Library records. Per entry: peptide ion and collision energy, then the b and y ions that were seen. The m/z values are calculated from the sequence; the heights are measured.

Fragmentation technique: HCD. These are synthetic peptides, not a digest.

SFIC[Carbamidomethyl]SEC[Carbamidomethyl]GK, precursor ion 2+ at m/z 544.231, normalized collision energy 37
147.11 19 y1
204.13 15 y2
235.11 63 b2
348.19 4 b3
364.16 61 y3
370.64 6 y6++
427.18 4 y7++
493.21 14 y4
580.24 56 y5
740.27 100 y6
853.35 50 y7

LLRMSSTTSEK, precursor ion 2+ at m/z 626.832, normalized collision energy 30
147.11 74 y1
227.18 9 b2
276.16 28 y2
363.19 35 y3
383.28 9 b3
395.22 2 b7++
464.24 15 y4
513.75 9 y9++
565.28 3 y5
570.29 7 y10++
601.35 8 b5
652.31 4 y6
688.38 9 b6
739.35 8 y7
789.43 19 b7
870.39 11 y8
890.48 36 b8
977.51 45 b9
1106.55 100 b10

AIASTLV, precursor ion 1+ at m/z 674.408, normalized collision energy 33
185.13 100 b2
231.17 41 y2
256.17 76 b3
332.22 6 y3
343.20 16 b4
419.25 2 y4
444.25 33 b5
557.33 7 b6